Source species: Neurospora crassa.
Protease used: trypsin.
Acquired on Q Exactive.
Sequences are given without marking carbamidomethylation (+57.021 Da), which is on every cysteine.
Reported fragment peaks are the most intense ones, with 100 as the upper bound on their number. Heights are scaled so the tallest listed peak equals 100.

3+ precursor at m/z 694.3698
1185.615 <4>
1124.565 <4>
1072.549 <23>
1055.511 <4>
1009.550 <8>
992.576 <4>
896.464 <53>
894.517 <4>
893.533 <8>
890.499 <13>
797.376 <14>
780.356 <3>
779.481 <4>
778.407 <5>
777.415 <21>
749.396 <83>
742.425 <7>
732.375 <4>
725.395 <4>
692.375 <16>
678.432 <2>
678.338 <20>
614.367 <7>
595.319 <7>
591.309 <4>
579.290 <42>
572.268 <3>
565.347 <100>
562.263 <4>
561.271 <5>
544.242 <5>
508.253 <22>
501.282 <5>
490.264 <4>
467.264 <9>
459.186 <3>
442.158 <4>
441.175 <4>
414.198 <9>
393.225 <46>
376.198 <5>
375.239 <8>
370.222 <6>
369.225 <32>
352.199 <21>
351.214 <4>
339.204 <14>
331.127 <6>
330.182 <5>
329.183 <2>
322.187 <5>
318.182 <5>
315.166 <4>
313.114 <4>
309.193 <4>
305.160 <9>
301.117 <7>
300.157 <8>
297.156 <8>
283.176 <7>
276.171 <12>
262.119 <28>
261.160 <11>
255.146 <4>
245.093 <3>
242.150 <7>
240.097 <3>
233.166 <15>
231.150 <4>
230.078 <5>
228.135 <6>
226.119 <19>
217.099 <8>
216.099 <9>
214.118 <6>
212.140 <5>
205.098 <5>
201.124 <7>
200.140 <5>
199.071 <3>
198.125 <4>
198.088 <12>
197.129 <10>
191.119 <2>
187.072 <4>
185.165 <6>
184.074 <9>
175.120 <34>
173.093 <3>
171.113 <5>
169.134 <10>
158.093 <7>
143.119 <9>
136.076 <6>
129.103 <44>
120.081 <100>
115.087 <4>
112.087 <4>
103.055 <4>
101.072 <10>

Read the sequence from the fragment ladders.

The precursor is at m/z 694.3698, its charge is 3+, and its neutral mass is 2080.088 Da.

y series, reading in from the C-terminus, initial value water plus a proton (19.018):
y1 175.120: +156.102 = R
y2 322.187: +147.067 = F
y3 393.225: +71.038 = A
y4 508.253: +115.028 = D
y5 579.290: +71.037 = A
y6 692.375: +113.085 = L/I
y7 749.396: +57.021 = G
y8 896.464: +147.068 = F
y9 1009.550: +113.086 = L/I
y10 1124.565: +115.015 = D
Whole peptide (MH+) minus the last y ion: 956.53 = a gap of unknown composition

b-ion ladder, read starting at the N-terminus, from a single proton (1.007):
b2 276.171: +275.164 = maybe F + K; order not shown
b4 501.282: +225.111 = maybe P + Q; order not shown
b5 614.367: +113.085 = L/I
b6 742.425: +128.058 = Q
b(n) 1072.549: +330.124 = a gap of unknown composition

Joining the ladders at b 742.425 and y 1124.565: 215.11 = maybe K + S; order not shown

Sequence with mass gaps: (275.164 Da)(225.111 Da)LQ(215.11 Da)DLFGLADAFR. Each L may be isoleucine.

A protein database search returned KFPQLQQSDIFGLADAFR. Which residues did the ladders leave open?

KF weighs 275.163, for the gap of 275.164.
PQ weighs 225.111, for the gap of 225.111.
QS weighs 215.091, for the gap of 215.11.
Whole peptide: calculated 2080.074 Da, measured 2080.088.

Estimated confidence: very likely, 90%
Ion assignments: 120.081 = Imm-F, 749.396 = y(7), 896.464 = y(8), 393.225 = y(3), 579.290 = y(5), 175.120 = y(1), 1072.549 = b(9), 508.253 = y(4), 226.119 = int PQ, 692.375 = y(6), 233.166 = int IF-CO, 339.204 = int PQL, 198.088 = int QS-H2O, 276.171 = b(2), 261.160 = int IF, 101.072 = Imm-Q, 305.160 = y(2)-NH3, 143.119 = int GL-CO, 216.099 = int QS, 467.264 = int PQLQ, 300.157 = int LAD, 1009.550 = y(9), 614.367 = b(5), 158.093 = y(1)-NH3, 242.150 = int QL, 595.319 = int PQLQQ, 742.425 = b(6), 331.127 = int QSD, 322.187 = y(2), 501.282 = b(4), 171.113 = int GL, 376.198 = y(3)-NH3, 318.182 = int IFG, 205.098 = int FG, 1124.565 = y(10), 112.087 = Imm-R-NH3, 562.263 = y(5)-NH3, 725.395 = b(6)-NH3, 198.125 = int PQ-CO, 187.072 = int AD, 732.375 = y(7)-NH3, 313.114 = int QSD-H2O, 1055.511 = b(9)-NH3, 459.186 = int QQSD